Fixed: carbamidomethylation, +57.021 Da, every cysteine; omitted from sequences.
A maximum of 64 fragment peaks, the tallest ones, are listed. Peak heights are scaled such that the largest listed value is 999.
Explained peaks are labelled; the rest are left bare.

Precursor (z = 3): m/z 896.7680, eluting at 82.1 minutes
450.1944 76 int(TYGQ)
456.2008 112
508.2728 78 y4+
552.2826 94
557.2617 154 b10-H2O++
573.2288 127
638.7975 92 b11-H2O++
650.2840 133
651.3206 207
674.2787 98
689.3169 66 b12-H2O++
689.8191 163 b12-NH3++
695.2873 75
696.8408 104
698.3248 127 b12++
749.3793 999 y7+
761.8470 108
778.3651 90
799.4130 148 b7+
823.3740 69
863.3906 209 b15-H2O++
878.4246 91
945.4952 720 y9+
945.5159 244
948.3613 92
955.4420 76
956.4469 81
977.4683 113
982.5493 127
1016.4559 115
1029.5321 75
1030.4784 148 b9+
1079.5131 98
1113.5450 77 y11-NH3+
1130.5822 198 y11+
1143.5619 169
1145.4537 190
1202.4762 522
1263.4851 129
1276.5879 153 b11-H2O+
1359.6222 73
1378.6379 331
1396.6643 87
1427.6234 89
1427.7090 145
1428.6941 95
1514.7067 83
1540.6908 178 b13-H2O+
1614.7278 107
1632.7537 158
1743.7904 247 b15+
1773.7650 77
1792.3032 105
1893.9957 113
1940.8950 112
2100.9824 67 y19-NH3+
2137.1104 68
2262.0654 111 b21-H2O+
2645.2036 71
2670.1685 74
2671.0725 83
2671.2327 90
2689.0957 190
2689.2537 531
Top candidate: EEIKAEVCATYTYGQPVPGSVDFK
Probability: 0.90
Formula: C120H182N28O40S
Calculated mass: 2687.2789 Da
Error: +1.2 ppm
Backbone bonds with an ion: 7 of 23
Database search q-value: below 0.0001
Residues whose order the peaks leave open: E1-V7, C8-A9, T10-T12, G14-Q15, P16-V17, P18-S20, V21-K24

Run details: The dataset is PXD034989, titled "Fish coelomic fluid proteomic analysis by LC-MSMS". The peptides come from proteins digested with trypsin. Spectra from timsTOF Pro.